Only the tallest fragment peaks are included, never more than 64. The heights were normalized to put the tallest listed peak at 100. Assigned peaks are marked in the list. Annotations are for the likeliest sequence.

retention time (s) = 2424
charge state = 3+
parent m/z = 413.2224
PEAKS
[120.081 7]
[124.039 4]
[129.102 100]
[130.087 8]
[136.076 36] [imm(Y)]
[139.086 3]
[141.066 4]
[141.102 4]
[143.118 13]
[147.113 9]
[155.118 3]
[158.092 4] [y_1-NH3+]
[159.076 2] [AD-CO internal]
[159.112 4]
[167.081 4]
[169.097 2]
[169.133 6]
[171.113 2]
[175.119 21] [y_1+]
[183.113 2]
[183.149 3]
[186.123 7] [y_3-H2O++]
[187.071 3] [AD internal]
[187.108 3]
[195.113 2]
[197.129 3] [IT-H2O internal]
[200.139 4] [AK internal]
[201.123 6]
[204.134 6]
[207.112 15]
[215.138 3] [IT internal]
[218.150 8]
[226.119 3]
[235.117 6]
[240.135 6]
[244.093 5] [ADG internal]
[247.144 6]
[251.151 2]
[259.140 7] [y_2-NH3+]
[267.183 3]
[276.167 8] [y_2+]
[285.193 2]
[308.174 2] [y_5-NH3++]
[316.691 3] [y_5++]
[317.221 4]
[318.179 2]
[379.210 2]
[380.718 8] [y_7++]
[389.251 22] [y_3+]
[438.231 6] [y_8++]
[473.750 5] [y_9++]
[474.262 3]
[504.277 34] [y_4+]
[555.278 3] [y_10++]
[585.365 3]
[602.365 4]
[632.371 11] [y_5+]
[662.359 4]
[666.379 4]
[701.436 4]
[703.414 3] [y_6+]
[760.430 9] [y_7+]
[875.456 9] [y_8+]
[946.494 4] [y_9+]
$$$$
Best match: KYADGAKDITR 99%
Modified residues: none; Cleavages seen: 10 of 10; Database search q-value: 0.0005; Measured neutral mass: 1236.645 Da; Residues the ladder does not order: none

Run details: Peptides were produced with trypsin as the protease. Acquisition details: instrument Q Exactive, fragmentation HCD.